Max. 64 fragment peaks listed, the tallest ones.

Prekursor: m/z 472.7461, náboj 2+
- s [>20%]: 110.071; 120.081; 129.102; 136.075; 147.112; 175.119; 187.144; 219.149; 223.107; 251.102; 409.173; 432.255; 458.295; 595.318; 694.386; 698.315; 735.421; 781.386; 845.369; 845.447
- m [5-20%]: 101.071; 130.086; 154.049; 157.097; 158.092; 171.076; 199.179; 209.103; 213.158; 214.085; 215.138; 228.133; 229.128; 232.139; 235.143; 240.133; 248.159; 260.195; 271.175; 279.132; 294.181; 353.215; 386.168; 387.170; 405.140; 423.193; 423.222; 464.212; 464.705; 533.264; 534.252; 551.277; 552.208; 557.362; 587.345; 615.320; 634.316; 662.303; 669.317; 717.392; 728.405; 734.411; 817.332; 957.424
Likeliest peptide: SYVYSVAR
Match confidence: 98%
Alternative assignments: -
Error: +1.4 ppm
Bond coverage: 4 of 7
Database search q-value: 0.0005
Protein match: Isovaleryl-CoA dehydrogenase, mitochondrial (LOC116296749, A0A6P8HZ27)
Protein positions: 337-344
Residues whose order the peaks leave open: S1-Y2, S5-A7
Ions assigned: 175.12 [y1+]; 432.26 [y4+]; 595.32 [y5+]; 694.39 [y6+]; 251.10 [b2+]; 158.09 [y1-NH3+]; 229.13 [y2-NH3+]; 223.11 [a2+]; 136.08 [imm. Y]

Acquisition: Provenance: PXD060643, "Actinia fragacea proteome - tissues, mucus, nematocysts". Organism(s): Actinia fragacea. Sample conditions: material: nematocysts; extract: SDT buffer protein extract, trypsin digest. The proteins underwent trypsin digestion. Acquisition was done on Q Exactive HF.